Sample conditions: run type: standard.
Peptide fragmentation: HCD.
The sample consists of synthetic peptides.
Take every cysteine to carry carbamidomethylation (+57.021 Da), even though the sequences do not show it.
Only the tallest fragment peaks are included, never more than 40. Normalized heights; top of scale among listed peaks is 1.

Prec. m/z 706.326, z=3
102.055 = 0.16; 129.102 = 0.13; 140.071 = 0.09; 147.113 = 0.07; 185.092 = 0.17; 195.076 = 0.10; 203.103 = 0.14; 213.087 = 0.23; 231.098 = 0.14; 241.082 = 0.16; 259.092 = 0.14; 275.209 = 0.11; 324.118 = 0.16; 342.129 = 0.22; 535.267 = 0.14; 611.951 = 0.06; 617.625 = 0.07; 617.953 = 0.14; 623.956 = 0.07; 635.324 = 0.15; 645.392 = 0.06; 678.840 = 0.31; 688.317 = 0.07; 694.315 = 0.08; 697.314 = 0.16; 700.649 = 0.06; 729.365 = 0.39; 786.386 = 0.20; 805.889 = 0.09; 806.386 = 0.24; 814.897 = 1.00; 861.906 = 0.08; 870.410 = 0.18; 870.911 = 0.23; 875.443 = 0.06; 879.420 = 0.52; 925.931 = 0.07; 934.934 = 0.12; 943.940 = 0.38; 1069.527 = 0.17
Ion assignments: 147.113 (y1); 275.209 (y2); 645.392 (y5); 875.443 (y7); 1069.527 (y9); 535.267 (y9 2+); 635.324 (y11 2+); 678.840 (y12 2+); 729.365 (y13 2+); 786.386 (y14 2+); 814.897 (y15 2+); 879.420 (y16 2+); 943.940 (y17 2+); 231.098 (b2); 129.102 (y1-H2O); 805.889 (y15-H2O 2+); 806.386 (y15-NH3 2+); 870.410 (y16-H2O 2+); 870.911 (y16-NH3 2+); 934.934 (y17-H2O 2+); 213.087 (b2-H2O); 342.129 (b3-H2O); 102.055 (a1); 203.103 (a2); 700.649 (p-NH3 3+); 241.082 (internal EE-H2O); 259.092 (internal EE)
Proposed peptides:
1. ETEEGNTSSIGHDDQEIKK, very strong
Modified residues: none
Elemental formula: C85H137N25O38
Matched intensity: 82%
Cleavages seen: 12 of 18
Precursor neutral mass: 2115.956 Da
Order not shown by the fragments: E1-T2, S9-I10, G11-H12, Q15-I17